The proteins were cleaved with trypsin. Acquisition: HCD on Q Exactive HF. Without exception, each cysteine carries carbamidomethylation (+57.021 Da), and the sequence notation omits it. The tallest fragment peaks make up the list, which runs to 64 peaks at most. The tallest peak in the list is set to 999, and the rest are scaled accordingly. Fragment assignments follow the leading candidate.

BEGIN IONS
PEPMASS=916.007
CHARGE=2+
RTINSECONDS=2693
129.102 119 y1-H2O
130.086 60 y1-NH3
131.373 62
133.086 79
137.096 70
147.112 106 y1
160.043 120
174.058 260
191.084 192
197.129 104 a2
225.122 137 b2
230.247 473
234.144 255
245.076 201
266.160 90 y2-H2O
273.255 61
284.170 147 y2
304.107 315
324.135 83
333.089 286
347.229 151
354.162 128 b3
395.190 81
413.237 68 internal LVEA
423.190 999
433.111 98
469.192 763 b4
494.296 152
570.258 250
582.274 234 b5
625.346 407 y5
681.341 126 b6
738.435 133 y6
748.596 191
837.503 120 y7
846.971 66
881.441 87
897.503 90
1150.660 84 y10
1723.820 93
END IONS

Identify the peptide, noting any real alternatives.
[Gln->pyro-Glu]-QIEDLVEAIVLPMLHK, 0.99

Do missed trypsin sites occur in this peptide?
No, none.

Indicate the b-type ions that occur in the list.
b2, b3, b4, b5 and b6.